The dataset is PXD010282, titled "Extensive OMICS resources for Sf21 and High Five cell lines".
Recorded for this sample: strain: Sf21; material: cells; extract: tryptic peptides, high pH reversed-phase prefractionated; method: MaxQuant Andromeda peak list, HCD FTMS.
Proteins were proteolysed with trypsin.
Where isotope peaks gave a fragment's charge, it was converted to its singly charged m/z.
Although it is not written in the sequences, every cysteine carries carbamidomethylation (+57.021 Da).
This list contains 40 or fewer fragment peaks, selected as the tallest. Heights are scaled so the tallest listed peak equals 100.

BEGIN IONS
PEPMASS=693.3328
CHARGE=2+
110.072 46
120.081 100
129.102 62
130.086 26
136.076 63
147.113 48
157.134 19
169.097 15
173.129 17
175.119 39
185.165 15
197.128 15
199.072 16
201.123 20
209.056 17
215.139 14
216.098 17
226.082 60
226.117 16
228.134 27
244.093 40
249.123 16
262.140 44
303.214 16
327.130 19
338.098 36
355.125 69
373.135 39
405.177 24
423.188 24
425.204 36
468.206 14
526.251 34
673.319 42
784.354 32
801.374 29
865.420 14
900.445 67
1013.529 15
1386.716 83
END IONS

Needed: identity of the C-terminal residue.
Lysine [K].

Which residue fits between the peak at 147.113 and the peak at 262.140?
Taking the difference yields 115.027, in agreement with aspartate (D), residue mass 115.027.

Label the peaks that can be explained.
  147.113 y1+ +K
  262.140 y2+ +D
  425.204 y3+ +Y
  526.251 y4+ +T
  673.319 y5+ +F
  801.374 y6+ +Q
  900.445 y7+ +V
  1013.529 y8+ +I
  244.093 b2+ +EN
  373.135 b3+ +E
  129.102 y1-H2O+
  130.086 y1-NH3+
  784.354 y6-NH3+
  226.082 b2-H2O+
  355.125 b3-H2O+
  468.206 b4-H2O+
  216.098 a2+
  228.134 internal VQ
  249.123 internal FT
  120.081 Imm-F
  136.076 Imm-Y

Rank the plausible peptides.
ENEIVQFTYDK, 99%

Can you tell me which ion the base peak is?
m/z 120.081 corresponds to Imm-F, i.e. the immonium ion of phenylalanine.

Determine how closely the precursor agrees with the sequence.
By calculation the m/z is 693.3328, which means an error of 0.0 ppm.